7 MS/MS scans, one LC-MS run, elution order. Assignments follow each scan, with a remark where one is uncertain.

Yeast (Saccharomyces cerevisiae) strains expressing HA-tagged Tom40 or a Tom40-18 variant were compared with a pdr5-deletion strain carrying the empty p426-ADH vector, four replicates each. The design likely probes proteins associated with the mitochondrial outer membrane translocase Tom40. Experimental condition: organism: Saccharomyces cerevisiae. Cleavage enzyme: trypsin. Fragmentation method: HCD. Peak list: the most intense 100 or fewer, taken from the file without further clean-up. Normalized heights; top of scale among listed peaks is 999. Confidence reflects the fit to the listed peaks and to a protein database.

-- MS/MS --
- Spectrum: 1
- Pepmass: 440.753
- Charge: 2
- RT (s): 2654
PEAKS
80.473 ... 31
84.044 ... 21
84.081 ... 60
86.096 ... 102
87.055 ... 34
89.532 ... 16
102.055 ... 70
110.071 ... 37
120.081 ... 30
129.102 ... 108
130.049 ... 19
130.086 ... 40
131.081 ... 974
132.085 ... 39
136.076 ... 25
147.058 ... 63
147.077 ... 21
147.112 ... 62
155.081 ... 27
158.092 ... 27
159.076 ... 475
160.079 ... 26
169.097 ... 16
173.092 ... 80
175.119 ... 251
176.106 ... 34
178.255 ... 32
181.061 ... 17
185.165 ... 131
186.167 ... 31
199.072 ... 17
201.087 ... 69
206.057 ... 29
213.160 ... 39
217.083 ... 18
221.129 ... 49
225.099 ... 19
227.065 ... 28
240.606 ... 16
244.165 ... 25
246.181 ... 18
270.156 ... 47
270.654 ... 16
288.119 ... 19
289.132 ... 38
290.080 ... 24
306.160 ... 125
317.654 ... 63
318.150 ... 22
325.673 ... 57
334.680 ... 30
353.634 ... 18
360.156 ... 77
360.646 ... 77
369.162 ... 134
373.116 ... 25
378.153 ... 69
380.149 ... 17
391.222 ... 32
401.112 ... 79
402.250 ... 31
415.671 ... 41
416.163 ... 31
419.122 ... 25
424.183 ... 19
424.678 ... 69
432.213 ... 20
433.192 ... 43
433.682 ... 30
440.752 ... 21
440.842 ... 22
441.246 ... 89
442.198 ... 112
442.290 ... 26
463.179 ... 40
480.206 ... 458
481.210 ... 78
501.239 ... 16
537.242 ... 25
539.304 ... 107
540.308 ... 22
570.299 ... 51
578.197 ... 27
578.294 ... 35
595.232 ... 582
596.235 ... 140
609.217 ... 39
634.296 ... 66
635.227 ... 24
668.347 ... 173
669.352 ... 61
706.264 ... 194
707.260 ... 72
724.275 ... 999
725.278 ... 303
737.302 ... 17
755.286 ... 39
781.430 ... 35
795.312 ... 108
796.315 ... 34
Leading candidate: VIEHNLR (very likely)
Fragment assignments: imm. E-H2O 84.044, imm. L/I 86.096, imm. N 87.055, imm. E 102.055, imm. H 110.071, y1-NH3 158.092, y1 175.119, a2 185.165, a2 13C 186.167, b2 213.160, y4++ 270.156, y5-H2O++ 325.673, y5++ 334.680, y6++ 391.222, y3 402.250, p++ 440.752, y4 539.304, y4 13C 540.308, y5 668.347, y5 13C 669.352, y6 781.430

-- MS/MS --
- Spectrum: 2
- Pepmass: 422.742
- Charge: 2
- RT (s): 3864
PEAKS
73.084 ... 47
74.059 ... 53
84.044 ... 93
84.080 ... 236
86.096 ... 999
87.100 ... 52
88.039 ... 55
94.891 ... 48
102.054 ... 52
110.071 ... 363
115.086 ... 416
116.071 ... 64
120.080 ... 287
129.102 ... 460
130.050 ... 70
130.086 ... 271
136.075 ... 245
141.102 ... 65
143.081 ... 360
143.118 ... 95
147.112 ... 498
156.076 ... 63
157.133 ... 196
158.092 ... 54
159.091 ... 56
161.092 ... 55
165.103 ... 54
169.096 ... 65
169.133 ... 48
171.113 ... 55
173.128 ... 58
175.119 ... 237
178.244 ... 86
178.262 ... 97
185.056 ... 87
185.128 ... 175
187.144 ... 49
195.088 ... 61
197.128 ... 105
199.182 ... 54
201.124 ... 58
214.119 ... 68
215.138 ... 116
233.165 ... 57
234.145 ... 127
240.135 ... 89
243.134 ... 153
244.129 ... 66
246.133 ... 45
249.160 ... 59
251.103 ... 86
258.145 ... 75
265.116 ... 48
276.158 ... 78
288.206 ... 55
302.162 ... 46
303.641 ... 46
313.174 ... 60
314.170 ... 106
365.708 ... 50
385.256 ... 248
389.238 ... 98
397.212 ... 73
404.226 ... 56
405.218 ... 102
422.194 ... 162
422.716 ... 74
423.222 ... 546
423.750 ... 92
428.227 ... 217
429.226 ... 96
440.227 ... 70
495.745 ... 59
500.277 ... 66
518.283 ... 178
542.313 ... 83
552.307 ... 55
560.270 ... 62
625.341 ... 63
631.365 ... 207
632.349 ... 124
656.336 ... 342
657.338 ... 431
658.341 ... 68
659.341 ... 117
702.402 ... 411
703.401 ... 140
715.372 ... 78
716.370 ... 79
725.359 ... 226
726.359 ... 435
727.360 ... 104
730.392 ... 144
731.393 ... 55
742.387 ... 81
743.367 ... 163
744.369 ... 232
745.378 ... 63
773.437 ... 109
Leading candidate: AAALELEK (near certain)
Fragment assignments: imm. E-H2O 84.044, imm. K-NH3 84.080, imm. L/I 86.096, imm. L/I 13C 87.100, imm. E 102.054, a2 115.086, y1-H2O 129.102, y1-NH3 130.086, b2 143.081, y1 147.112, b3 214.119, y2-H2O 258.145, y2 276.158, internal-ALE 314.170, y3 389.238, y4-H2O 500.277, y4 518.283, y5 631.365, y6 702.402, y6 13C 703.401, y7 773.437

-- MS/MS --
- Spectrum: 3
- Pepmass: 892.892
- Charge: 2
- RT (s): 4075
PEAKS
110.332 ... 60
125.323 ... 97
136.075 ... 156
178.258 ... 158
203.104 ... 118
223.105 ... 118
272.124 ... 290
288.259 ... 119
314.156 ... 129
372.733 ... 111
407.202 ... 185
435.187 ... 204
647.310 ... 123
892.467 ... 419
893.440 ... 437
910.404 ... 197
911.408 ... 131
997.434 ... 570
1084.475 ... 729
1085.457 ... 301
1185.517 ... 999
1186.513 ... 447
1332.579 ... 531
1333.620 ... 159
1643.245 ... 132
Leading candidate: TTSYFTSSSSNNTTMR (very likely)
Fragment assignments: imm. Y 136.075, b2 203.104, b3-H2O 272.124, y3 407.202, b4-H2O 435.187, y8 910.404, y8 13C 911.408, y9 997.434, y10 1084.475, y11 1185.517, y11 13C 1186.513, y12 1332.579

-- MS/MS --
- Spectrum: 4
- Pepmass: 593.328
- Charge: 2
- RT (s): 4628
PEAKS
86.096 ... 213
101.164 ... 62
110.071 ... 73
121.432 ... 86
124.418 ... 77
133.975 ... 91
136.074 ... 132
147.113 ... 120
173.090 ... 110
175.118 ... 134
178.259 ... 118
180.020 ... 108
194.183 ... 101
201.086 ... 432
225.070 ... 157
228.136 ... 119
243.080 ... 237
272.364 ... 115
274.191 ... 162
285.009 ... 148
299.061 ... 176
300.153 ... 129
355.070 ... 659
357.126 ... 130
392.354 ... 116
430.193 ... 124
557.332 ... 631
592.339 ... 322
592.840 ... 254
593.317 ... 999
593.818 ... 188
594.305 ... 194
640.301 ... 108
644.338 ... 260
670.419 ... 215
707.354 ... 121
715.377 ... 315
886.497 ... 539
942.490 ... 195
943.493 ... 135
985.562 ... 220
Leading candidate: AEVSELPSVVR (near certain)
Fragment assignments: imm. L/I 86.096, a2 173.090, y1 175.118, b2 201.086, b3 300.153, y5 557.332, y6 670.419, y8 886.497, y9 985.562

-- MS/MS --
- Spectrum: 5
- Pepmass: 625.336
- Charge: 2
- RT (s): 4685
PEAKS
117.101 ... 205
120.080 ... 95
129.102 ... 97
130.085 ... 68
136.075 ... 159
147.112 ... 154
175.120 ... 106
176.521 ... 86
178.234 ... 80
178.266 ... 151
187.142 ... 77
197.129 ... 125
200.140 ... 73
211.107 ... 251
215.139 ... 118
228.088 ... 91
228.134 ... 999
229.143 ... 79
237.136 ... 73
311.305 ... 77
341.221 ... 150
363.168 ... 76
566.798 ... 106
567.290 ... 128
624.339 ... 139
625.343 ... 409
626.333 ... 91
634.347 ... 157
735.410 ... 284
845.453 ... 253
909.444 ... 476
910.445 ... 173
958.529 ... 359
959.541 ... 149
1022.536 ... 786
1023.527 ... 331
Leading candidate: VQLC[+71.0371]TLM[+15.9949]NIK (very likely)
Fragment assignments: y1-H2O 129.102, y1-NH3 130.085, y1 147.112, internal-TL-CO 187.142, internal-TL-H2O 197.129, a2 200.140, b2-NH3 211.107, internal-TL 215.139, b2 228.134, b3 341.221, y9-H2O++ 566.798, y9-NH3++ 567.290, y5 634.347, y6 735.410, y7-CH4SO 845.453, y7 909.444, y7 13C 910.445, y8 1022.536

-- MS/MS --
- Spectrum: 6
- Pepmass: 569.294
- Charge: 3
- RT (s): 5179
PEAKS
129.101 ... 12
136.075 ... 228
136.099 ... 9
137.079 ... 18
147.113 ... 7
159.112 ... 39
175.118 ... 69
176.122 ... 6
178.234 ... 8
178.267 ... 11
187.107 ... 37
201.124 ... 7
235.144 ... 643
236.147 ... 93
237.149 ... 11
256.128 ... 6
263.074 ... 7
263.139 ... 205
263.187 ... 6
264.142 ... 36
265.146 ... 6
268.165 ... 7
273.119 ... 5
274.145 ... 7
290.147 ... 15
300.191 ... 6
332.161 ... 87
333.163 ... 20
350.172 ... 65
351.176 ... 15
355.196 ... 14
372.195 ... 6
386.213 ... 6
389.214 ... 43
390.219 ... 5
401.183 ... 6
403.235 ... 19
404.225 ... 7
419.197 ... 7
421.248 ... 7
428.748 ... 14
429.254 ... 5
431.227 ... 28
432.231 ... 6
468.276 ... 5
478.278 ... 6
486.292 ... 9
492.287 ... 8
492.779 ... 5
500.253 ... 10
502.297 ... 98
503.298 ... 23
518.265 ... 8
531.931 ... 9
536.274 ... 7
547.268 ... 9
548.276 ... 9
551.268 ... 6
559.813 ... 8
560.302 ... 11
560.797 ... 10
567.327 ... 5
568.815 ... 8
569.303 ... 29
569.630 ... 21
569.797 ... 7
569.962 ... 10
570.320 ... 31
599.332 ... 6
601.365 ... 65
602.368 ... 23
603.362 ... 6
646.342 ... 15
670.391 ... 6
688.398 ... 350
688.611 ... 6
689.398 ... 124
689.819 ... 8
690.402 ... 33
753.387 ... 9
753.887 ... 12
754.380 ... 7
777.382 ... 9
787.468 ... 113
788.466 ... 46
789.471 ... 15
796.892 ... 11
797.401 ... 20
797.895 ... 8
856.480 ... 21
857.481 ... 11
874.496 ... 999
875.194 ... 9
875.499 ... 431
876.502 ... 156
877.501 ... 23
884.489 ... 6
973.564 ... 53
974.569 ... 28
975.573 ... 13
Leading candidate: LSKEDIDKMVAEAEK (toss-up)
Fragment assignments: y1-H2O 129.101, y1 147.113, b2 201.124, y5++ 274.145, y5 547.268, y6 646.342, y13++ 753.387, y13++ 13C 753.887, y7 777.382, y14++ 796.892, y14++ 13C 797.401

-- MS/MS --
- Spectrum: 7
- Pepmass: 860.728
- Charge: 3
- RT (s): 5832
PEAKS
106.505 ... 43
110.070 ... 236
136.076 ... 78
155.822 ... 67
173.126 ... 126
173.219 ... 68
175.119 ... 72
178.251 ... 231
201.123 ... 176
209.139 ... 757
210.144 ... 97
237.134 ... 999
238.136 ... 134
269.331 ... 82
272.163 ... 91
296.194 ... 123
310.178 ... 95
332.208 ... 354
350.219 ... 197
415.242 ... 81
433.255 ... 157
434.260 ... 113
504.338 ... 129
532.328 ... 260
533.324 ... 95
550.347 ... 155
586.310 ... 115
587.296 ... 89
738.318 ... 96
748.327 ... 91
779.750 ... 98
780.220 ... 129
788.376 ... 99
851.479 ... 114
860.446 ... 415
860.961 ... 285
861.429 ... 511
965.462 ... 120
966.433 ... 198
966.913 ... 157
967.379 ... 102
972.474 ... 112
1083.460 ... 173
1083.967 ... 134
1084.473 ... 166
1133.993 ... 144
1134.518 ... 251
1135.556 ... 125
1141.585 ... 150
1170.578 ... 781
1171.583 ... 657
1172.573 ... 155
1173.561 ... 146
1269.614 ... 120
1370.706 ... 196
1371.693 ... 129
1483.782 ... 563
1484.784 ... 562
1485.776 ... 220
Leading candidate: LSITSFDQDVDDAHAIDQM[+15.9949]TWR (very likely)
Fragment assignments: imm. H 110.070, a2 173.126, y1 175.119, b2 201.123, b3-H2O 296.194, y6-CH4SO 788.376, y7 965.462, y16++ 966.433, y18++ 1083.460, y18++ 13C 1083.967, y18++ 13C2 1084.473, y19++ 1133.993, y9 1173.561